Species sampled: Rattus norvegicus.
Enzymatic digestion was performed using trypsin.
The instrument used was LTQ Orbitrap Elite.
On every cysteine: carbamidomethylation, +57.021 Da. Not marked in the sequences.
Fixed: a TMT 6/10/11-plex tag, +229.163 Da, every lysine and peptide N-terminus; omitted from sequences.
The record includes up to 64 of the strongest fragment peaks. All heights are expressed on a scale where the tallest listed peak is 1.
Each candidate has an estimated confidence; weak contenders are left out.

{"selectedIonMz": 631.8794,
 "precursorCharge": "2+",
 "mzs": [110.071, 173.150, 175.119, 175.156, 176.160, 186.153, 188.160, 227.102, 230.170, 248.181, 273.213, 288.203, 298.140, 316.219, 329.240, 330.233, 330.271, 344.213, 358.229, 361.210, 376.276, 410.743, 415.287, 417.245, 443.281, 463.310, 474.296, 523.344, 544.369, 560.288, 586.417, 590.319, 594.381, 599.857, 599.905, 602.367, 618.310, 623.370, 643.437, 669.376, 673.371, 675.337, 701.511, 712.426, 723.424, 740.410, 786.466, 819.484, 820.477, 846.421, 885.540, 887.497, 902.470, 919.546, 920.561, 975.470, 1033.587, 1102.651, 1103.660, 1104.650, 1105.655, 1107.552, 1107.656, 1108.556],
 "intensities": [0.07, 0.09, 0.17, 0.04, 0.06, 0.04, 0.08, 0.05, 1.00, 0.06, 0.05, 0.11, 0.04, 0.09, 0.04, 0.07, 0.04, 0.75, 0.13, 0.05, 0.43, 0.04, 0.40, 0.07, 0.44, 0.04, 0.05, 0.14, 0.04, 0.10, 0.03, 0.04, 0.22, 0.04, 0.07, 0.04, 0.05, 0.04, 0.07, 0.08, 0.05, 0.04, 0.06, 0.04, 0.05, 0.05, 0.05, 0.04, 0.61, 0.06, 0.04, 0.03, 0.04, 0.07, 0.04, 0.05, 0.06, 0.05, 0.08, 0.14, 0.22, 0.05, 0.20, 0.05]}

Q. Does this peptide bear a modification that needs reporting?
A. Modifications to report: none.

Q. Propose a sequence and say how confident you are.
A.
1) NVPEAFK: 99%

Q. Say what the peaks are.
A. 376.276: y1; 523.344: y2; 594.381: y3; 723.424: y4; 820.477: y5; 410.743: y5++; 919.546: y6; 344.213: b1; 443.281: b2; 669.376: b4; 740.410: b5; 316.219: a1; 415.287: a2; 623.370: precursor-NH3++; 227.102: int. PE; 298.140: int. PEA; 230.170: intact tag